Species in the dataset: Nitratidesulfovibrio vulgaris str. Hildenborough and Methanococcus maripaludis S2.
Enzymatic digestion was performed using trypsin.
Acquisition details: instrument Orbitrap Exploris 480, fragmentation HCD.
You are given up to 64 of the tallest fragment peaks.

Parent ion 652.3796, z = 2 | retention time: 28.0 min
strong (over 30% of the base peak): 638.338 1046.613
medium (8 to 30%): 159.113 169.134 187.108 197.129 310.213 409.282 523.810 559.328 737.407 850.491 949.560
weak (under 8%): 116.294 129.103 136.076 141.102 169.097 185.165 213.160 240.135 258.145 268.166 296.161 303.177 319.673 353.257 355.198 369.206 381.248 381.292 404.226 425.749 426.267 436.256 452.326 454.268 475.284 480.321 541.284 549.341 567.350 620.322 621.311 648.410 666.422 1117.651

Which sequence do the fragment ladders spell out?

The precursor ion (m/z 652.3796, charge 2+) has a neutral mass of 1302.745 Da.

y series, C-terminal end first, starting from the mass of water plus a proton (19.018):
y? 303.177: +284.159 = a gap, perhaps Q + R
y? 404.226: +101.049 = T
y? 541.284: +137.058 = H
y? 638.338: +97.054 = P
y? 737.407: +99.069 = V
y? 850.491: +113.084 = L/I
y? 949.560: +99.069 = V
y? 1046.613: +97.053 = P
y? 1117.651: +71.038 = A
End of the y ladder to MH+: 186.10 = a gap, perhaps S + V

b ladder as read from the N-terminus, with a proton (1.007) as the base:
b2 187.108: +186.101 = a gap, perhaps S + V
b3 258.145: +71.037 = A
b4 355.198: +97.053 = P
b5 454.268: +99.070 = V
b6 567.350: +113.082 = L/I
b7 666.422: +99.072 = V

From these steps alone: <gap 186.101>APVLVPHT<gap 284.159>. Mass does not tell L from I, so L stands for either.

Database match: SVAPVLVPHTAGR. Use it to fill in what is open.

The gap of 186.101 is SV, calculated 186.100.
The gap of 284.159 is AGR, calculated 284.160.
Its calculated mass is 1302.741 Da, and the precursor gives 1302.745.

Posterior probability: 99%
Assigned peaks: 159.113: a2+ | 169.097: b2-H2O+ | 169.134: int PV-CO | 185.165: int VL-CO | 187.108: b2+ | 197.129: int PV | 213.160: int VL | 240.135: b3-H2O+ | 258.145: b3+ | 268.166: int VAP | 303.177: y3+ | 310.213: int PVL | 319.673: y6++ | 355.198: b4+ | 369.206: y7++ | 381.248: int APVL | 404.226: y4+ | 409.282: int PVLV | 425.749: y8++ | 436.256: b5-H2O+ | 454.268: b5+ | 475.284: y9++ | 523.810: y10++ | 541.284: y5+ | 549.341: b6-H2O+ | 559.328: y11++ | 567.350: b6+ | 620.322: y6-H2O+ | 621.311: y6-NH3+ | 638.338: y6+ | 648.410: b7-H2O+ | 666.422: b7+ | 737.407: y7+ | 850.491: y8+ | 949.560: y9+ | 1046.613: y10+ | 1117.651: y11+